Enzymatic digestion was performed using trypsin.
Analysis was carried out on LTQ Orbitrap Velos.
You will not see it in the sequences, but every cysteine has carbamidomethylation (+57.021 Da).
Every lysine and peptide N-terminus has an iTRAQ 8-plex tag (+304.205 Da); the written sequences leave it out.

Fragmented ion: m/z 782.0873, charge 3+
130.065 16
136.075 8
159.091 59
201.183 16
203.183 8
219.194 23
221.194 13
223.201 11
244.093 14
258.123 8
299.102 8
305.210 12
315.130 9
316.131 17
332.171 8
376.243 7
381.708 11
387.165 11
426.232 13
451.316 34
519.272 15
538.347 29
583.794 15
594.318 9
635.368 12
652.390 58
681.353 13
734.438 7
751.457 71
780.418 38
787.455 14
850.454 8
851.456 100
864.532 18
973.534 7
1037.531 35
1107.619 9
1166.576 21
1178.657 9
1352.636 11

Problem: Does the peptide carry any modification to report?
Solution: Reportable modification: yes; oxidation on M2.

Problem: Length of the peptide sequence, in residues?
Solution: 16 residues long.

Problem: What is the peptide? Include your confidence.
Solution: AM(+15.99)ASVAWEADQIVNSK
Conf.: 99%
Competing matches: none close

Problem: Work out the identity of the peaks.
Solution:
mz,ion
159.091,Imm-W
244.093,int DQ
258.123,int AW
305.210,cleaved tag
315.130,int ADQ
376.243,b1+
387.165,int AWE
451.316,y1+
538.347,y2+
594.318,b3+
635.368,y3-NH3+
652.390,y3+
681.353,b4+
751.457,y4+
780.418,b5+
787.455,b6-CH4SO+
851.456,b6+
864.532,y5+
973.534,b7-CH4SO+
1037.531,b7+
1107.619,y7+
1166.576,b8+
1178.657,y8+
1352.636,b10+

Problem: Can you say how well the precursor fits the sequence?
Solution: The m/z calculates to 782.0857, so the error is +2.0 ppm.